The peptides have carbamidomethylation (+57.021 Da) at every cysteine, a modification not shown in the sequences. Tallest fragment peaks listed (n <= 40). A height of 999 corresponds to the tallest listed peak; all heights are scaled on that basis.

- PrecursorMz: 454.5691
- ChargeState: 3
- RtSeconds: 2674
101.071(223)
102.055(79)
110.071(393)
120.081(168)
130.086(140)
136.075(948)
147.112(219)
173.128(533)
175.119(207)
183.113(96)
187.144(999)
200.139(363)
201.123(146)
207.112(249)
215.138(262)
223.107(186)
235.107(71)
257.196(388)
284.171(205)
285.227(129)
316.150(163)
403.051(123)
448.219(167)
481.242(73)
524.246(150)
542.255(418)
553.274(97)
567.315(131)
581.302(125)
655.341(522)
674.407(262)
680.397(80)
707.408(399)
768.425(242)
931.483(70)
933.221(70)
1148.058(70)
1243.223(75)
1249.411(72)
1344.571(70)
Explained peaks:
- y(1) +K, 147.112
- y(2) +H, 284.171
- y(3)++ +E, 207.112
- y(4) +E, 542.255
- y(5) +I, 655.341
- y(6) +L, 768.425
- y(7) +Y, 931.483
- b(2) +TL, 215.138
- y(1)-NH3, 130.086
- y(4)-H2O, 524.246
- a(2), 187.144
- imm. E, 102.055
- imm. H, 110.071
- imm. Y, 136.075
Plausible peptides:
1) TLESYLIEEHK (very strong, 99%)
Theoretical neutral mass: 1360.6874 Da; Bonds covered: 8 of 10; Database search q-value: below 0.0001; From protein: Vacuolar protein sorting-associated protein 35 (A0A3Q0KT62); Order taken from the database: T1-L2, E3-S4

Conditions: The sample is from Schistosoma mansoni. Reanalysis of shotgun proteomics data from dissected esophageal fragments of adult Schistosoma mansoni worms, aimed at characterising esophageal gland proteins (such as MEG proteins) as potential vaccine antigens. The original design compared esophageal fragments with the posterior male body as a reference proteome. Experimental condition: material: esophageal fragment of adult worm; time: adult, 45 days after mouse infection. Digestion protease: trypsin. Data were collected on Q Exactive HF.